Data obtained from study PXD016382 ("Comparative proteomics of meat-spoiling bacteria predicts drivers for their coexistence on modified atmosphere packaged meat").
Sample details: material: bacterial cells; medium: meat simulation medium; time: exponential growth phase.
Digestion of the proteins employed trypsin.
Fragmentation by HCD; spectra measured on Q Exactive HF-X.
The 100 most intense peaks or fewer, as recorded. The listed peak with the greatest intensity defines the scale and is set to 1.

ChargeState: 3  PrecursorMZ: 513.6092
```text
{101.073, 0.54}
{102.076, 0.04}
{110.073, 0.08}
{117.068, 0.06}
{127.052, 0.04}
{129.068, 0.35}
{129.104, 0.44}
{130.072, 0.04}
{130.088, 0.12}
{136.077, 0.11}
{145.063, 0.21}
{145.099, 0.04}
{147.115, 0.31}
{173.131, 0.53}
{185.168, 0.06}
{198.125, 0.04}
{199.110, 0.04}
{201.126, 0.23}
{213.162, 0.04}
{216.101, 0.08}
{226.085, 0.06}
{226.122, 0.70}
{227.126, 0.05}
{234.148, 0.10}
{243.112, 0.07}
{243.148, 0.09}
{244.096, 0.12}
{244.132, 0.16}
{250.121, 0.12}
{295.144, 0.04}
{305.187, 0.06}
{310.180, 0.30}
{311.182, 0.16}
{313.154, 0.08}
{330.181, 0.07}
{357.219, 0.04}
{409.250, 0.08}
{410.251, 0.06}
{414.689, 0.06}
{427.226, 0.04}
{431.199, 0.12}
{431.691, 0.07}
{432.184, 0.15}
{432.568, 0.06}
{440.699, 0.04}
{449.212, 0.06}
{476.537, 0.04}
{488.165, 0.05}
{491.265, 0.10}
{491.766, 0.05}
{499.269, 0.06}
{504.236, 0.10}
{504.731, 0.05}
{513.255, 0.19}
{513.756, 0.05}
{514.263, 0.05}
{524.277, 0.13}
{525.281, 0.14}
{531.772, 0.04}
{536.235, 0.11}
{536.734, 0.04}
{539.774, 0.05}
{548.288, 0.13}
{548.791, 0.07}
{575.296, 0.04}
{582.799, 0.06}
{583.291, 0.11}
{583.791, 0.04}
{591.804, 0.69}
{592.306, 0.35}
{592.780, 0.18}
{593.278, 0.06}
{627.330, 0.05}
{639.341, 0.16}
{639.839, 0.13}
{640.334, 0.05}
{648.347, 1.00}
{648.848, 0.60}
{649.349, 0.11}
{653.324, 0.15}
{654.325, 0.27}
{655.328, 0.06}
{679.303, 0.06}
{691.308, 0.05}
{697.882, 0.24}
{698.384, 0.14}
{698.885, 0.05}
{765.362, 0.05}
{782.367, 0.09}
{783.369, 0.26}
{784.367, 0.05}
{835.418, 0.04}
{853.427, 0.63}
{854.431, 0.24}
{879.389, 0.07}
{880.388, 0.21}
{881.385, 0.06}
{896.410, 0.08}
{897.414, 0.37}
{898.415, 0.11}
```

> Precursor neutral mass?
Take the m/z, subtract 1.00728, multiply what remains by 3, and you get 1537.806 Da.

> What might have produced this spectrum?
[Carbamyl]-TVLSNKPEQGHASK - 0.90

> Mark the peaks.
147.115  y1
234.148  y2
305.187  y3
499.269  y5
627.330  y6
853.427  y8
491.265  y9++
548.288  y10++
591.804  y11++
648.347  y12++
432.568  y12+++
697.882  y13++
145.063  b1
244.132  b2
357.219  b3
129.104  y1-H2O
130.088  y1-NH3
835.418  y8-H2O
539.774  y10-NH3++
582.799  y11-H2O++
583.291  y11-NH3++
639.341  y12-H2O++
226.122  b2-H2O
117.068  a1
173.131  int(LS-CO)
185.168  int(VL-CO)
201.126  int(LS)
213.162  int(VL)
243.148  int(NK)
330.181  int(SNK)
101.073  imm. Q
110.073  imm. H
102.076  imm. Q 13C
227.126  b2-H2O 13C
491.766  y9++ 13C
548.791  y10++ 13C
583.791  y11-NH3++ 13C
592.306  y11++ 13C
639.839  y12-H2O++ 13C
648.848  y12++ 13C
649.349  y12++ 13C2
698.384  y13++ 13C
698.885  y13++ 13C2
854.431  y8 13C